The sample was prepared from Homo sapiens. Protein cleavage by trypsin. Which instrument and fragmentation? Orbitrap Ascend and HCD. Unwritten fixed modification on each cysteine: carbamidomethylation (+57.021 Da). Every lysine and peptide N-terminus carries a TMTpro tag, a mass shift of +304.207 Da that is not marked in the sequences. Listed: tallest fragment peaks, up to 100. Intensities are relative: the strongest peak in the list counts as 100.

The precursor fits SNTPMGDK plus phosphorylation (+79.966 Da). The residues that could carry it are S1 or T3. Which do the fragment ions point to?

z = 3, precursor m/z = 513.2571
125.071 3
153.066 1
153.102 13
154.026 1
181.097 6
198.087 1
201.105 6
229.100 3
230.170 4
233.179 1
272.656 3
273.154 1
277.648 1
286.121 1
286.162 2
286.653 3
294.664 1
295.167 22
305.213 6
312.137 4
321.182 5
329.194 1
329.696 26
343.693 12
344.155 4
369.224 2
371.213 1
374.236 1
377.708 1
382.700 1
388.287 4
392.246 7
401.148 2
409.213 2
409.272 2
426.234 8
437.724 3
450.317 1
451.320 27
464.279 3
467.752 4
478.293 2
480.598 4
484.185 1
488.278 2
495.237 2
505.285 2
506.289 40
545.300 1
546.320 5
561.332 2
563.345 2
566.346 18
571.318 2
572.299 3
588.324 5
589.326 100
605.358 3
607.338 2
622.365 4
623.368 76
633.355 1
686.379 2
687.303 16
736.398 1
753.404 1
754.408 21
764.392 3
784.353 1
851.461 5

The location is T3: SNT(ph)PMGDK. Looking at b1 at 392.246 and b2 at 506.289, the match is with T3, not with S1.

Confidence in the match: very strong
Interpreted peaks:
  201.105 internal-PM-CO
  229.100 internal-PM
  286.121 internal-PMG
  305.213 cleaved tag
  377.708 y4++
  392.246 b1
  401.148 internal-PMGD
  426.234 y5++
  451.320 y1
  467.752 y6-H3PO4++
  478.293 a2
  480.598 precursor-H3PO4+++
  488.278 b2-H2O
  506.289 b2
  566.346 y2
  589.326 b3-H3PO4
  605.358 y3-H2O
  623.368 y3
  686.379 b4-H3PO4
  687.303 b3
  736.398 y4-H2O
  754.408 y4
  784.353 b4
  851.461 y5